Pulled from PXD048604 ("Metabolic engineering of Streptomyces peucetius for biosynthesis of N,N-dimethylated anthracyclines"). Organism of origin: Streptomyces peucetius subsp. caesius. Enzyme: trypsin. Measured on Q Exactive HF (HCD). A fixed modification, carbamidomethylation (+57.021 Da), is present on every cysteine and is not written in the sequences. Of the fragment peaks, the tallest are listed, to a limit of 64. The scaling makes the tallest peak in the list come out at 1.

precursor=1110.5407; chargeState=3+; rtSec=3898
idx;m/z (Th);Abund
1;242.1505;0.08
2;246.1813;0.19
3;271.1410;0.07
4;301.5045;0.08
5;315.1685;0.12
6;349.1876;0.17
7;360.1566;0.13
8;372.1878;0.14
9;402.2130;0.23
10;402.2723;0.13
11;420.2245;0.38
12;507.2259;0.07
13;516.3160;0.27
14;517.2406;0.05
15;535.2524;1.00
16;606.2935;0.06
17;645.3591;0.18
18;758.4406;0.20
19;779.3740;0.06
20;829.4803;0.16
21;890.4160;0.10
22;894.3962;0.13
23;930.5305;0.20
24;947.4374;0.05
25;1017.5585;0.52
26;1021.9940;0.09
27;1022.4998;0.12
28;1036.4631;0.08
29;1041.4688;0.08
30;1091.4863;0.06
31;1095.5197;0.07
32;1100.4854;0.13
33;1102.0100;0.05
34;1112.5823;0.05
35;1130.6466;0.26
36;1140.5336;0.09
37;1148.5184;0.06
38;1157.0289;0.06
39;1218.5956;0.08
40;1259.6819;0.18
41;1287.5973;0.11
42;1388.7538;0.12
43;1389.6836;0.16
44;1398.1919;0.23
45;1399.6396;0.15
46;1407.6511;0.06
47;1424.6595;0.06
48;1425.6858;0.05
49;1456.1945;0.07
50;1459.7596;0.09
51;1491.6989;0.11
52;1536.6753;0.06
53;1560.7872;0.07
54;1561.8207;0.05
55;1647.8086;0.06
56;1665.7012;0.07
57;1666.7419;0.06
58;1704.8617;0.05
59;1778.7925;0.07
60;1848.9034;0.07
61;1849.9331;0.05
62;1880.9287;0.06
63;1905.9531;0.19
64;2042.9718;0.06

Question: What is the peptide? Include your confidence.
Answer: YGKADPFDFVFHGGSGSTAEEISTALENGVVK - 99%

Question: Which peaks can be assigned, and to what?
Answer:
ion	m/z
y2	246.1813
y4	402.2723
y5	516.3160
y6	645.3591
y7	758.4406
y8	829.4803
y9	930.5305
y10	1017.5585
y11	1130.6466
y12	1259.6819
y13	1388.7538
y14	1459.7596
y15	1560.7872
y17	1704.8617
y19	1848.9034
y20	1905.9531
y21	2042.9718
y21^2	1021.9940
y22^2	1095.5197
y24^2	1218.5956
y27^2	1398.1919
b3	349.1876
b4	420.2245
b5	535.2524
b7	779.3740
b8	894.3962
b9	1041.4688
b10	1140.5336
b11	1287.5973
b12	1424.6595
b21^2	1100.4854
b22^2	1157.0289
b27^2	1407.6511
y27-17^2	1389.6836
b4-18	402.2130
b5-18	517.2406
b21-18^2	1091.4863
b22-17^2	1148.5184
internal NGV	271.1410
internal KAD	315.1685
internal DPF	360.1566
internal GKAD	372.1878
internal PFDF	507.2259
internal PFDFV	606.2935
y21^2 iso1	1022.4998